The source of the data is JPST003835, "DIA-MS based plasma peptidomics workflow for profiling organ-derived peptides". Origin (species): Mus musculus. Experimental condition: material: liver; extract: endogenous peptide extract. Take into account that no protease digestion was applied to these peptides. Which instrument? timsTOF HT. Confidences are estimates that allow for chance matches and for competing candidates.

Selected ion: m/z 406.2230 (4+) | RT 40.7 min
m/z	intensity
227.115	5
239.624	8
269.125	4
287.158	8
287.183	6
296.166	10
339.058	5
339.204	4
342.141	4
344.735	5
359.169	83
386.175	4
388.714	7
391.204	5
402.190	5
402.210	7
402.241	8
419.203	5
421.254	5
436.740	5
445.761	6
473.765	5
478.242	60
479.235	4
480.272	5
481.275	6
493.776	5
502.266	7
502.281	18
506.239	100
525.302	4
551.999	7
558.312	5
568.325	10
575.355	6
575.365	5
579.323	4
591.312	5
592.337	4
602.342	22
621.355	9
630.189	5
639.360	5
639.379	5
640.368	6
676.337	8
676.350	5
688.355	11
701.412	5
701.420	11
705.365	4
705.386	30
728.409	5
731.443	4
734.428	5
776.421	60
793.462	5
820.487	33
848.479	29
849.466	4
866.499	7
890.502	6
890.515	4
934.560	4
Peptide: SRDFLGGLAFRVFH [confident]
Modified residues: none
Calculated monoisotopic mass: 1620.8525 Da
Precursor error: +6.4 ppm
Backbone bonds with an ion: 8 of 13
Organism: Mus musculus
Observed mass: 1620.863 Da
Fragment annotation:
227.115	5	b2-NH3
239.624	8	none
269.125	4	none
287.158	8	none
287.183	6	none
296.166	10	none
339.058	5	none
339.204	4	none
342.141	4	b3-NH3
344.735	5	none
359.169	83	b3
386.175	4	none
388.714	7	y6^2+
391.204	5	none
402.190	5	none
402.210	7	y3
402.241	8	none
419.203	5	internal-RDF
421.254	5	none
436.740	5	y7-NH3^2+
445.761	6	none
473.765	5	y8^2+
478.242	60	a4
479.235	4	none
480.272	5	none
481.275	6	none
493.776	5	none
502.266	7	none
502.281	18	y9^2+
506.239	100	b4
525.302	4	none
551.999	7	none
558.312	5	y4
568.325	10	none
575.355	6	none
575.365	5	none
579.323	4	none
591.312	5	none
592.337	4	none
602.342	22	none
621.355	9	none
630.189	5	none
639.360	5	none
639.379	5	none
640.368	6	none
676.337	8	b6
676.350	5	none
688.355	11	y5-NH3
701.412	5	none
701.420	11	none
705.365	4	none
705.386	30	y5
728.409	5	none
731.443	4	none
734.428	5	none
776.421	60	y6
793.462	5	none
820.487	33	none
848.479	29	none
849.466	4	none
866.499	7	none
890.502	6	none
890.515	4	none
934.560	4	none